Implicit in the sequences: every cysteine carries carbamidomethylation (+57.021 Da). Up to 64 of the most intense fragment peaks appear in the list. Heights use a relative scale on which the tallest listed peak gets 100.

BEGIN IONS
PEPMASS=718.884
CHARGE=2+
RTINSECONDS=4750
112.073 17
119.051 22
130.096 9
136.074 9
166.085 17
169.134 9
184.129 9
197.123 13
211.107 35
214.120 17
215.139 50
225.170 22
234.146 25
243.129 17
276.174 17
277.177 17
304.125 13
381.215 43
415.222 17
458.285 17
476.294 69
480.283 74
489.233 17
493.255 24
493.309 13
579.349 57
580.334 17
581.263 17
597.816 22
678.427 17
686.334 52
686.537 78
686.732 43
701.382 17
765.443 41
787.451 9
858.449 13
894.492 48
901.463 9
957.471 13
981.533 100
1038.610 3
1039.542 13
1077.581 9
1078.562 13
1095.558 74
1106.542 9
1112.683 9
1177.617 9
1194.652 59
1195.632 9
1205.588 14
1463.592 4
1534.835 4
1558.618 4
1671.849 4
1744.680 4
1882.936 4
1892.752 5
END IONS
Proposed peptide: EIVNSESVVVFSK, 0.99
Mods: none
Elemental formula: C64H105N15O22
Calculated monoisotopic mass: 1435.7559 Da
Bond coverage: 10 of 12
From protein: Glutaredoxin-C2 (GRXC2, Q9FNE2)
Location: 8-20
Protein's organism: Arabidopsis thaliana
Observed mass: 1435.753 Da
Ion assignments: 214.120 -> internal-VN | 215.139 -> a2 | 234.146 -> y2 | 243.129 -> b2 | 381.215 -> y3 | 480.283 -> y4 | 579.349 -> y5 | 597.816 -> y11²⁺ | 678.427 -> y6 | 765.443 -> y7 | 894.492 -> y8 | 957.471 -> b9 | 981.533 -> y9 | 1039.542 -> b10-NH3 | 1078.562 -> y10-NH3 | 1095.558 -> y10 | 1177.617 -> y11-NH3 | 1194.652 -> y11

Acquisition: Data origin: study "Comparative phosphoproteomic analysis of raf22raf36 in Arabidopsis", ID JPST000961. This one is from Arabidopsis thaliana. enzyme=trypsin. The instrument was TripleTOF 5600.